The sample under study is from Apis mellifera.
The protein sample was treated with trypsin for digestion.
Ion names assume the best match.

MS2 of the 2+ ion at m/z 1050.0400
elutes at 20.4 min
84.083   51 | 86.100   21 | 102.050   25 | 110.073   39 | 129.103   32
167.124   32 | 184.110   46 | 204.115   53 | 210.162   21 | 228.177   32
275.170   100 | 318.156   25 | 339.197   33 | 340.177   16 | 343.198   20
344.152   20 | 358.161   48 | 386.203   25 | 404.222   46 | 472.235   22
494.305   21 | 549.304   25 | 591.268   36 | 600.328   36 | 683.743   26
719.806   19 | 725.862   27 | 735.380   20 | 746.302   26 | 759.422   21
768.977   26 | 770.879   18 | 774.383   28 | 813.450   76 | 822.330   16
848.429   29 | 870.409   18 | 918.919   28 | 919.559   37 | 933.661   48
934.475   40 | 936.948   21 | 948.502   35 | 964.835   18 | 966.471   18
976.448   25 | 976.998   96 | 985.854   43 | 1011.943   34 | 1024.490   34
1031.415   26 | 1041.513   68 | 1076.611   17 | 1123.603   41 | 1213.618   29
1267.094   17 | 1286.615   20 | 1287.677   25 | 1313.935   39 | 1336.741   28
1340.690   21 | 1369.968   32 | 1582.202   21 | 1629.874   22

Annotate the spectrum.
275.170 (y3), 976.998 (b17²⁺), 813.450 (b7), 1041.513 (prec-NH3²⁺), 84.083 (K-NH3 immonium), 358.161 (int DEI), 404.222 (y4), 1123.603 (y10), 110.073 (H immonium), 948.502 (b16²⁺), 1024.490 (y9), 129.103 (y1-H2O), 228.177 (b2), 848.429 (b14²⁺), 386.203 (y4-H2O), 472.235 (b4), 210.162 (b2-H2O), 759.422 (y7), 1340.690 (b11), 86.100 (L/I immonium), 343.198 (b3), 344.152 (int VDE), 1286.615 (y11), 870.409 (y8-NH3)

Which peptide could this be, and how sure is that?
KVDEIIDYVHQNLQEAGK
Assignment confidence: confident, 99%
Also possible: none in contention

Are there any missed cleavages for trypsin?
Yes; the enzyme missed 1, after K1.

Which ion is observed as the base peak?
The signal at m/z 275.170 is annotated y3: the last 3 residues (AGK), charge 1+.

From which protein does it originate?
Probable serine/threonine-protein kinase kinX (LOC100577939, A0A7M7L4T7), residues 95 to 112.